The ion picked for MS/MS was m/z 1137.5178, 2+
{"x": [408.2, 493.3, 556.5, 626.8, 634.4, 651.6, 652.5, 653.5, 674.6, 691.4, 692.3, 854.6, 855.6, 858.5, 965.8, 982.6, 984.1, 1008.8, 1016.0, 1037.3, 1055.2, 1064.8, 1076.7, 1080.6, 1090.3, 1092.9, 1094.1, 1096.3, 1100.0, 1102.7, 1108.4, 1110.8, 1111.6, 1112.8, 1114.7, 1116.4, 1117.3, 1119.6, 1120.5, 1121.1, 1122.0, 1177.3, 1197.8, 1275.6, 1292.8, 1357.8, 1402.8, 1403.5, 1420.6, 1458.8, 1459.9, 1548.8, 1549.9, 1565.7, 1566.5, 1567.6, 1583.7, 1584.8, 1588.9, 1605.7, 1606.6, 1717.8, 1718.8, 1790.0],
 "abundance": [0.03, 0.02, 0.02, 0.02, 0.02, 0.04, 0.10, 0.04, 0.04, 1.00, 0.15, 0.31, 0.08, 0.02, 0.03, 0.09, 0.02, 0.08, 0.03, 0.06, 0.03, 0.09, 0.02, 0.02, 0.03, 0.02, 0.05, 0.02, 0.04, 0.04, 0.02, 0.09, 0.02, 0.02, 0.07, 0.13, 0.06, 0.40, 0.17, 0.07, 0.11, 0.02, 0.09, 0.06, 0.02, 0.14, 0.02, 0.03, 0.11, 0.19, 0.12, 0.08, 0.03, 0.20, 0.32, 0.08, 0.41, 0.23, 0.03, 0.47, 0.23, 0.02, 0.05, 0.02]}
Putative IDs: {"NSGPEAIFTC[Carbamidomethyl]SQQYPWNFK": "99%"}
PTMs: carbamidomethylation on C10
Molecular formula: C103H144N26O31S
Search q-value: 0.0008
From protein: Serine/threonine-protein kinase PSK2 (PSK2, Q08217)
Location: 285-303
Neutral mass: 2273.021 Da
Labelled peaks: 691.4 is y5+, 1605.7 is y12+, 1583.7 is b14+, 854.6 is y6+, 1584.8 is b14+ iso1, 1606.6 is y12+ iso1, 1565.7 is b14-H2O+, 1458.8 is y11+, 692.3 is y5+ iso1, 1357.8 is y10+, 1459.9 is y11+ iso1, 1420.6 is b13+, 652.5 is b7-NH3+, 1197.8 is y9+, 982.6 is y7+, 1110.8 is y8+, 1008.8 is y16++, 855.6 is y6+ iso1, 1037.3 is y17++, 1275.6 is b12-NH3+, 1718.8 is y13+, 651.6 is b7-H2O+, 653.5 is b7-NH3+ iso1, 1403.5 is b13-NH3+, 408.2 is y3+, 1588.9 is y12-NH3+, 1790.0 is y14+, 1111.6 is y8+ iso1, 1292.8 is b12+, 556.5 is b6+, 1080.6 is y18++, 1402.8 is b13-H2O+

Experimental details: Sample from Saccharomyces cerevisiae. The sample: material: mother cells; treatment: alpha-factor synchronization; time: one cell cycle after G1 release; fraction: fraction 9. The protease here was trypsin. The measurements were made on LTQ Orbitrap. Fragments were measured at unit resolution, so match them within 0.5 m/z.